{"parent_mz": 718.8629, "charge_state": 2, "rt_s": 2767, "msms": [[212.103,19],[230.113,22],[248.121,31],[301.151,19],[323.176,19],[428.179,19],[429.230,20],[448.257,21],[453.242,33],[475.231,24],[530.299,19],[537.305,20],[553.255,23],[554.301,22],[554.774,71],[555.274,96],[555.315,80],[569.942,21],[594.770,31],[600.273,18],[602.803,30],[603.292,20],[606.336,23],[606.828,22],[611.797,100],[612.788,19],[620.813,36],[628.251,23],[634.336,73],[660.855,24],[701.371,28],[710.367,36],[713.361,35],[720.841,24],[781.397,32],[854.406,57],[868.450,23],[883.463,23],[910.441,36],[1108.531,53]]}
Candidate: ITNPTEFWSVSR (99%)
Elemental formula: C65H97N17O20
Monoisotopic mass: 1435.7096 Da
Share of listed intensity explained: 37%
Bonds covered: 6 of 11
Ions assigned:
m/z 448.257: y4
m/z 554.774: y9^2
m/z 555.274: y9^2+i
m/z 603.292: y10-17^2
m/z 611.797: y10^2
m/z 634.336: y5
m/z 781.397: y6
m/z 910.441: y7
m/z 1108.531: y9

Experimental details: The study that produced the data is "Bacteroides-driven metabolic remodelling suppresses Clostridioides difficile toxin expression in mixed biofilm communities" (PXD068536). Source species: Phocaeicola dorei CL02T00C15. Experimental condition: strain: CL02T00C15; medium: SAB+ broth. Digestion was done with trypsin. MS instrument: timsTOF Pro.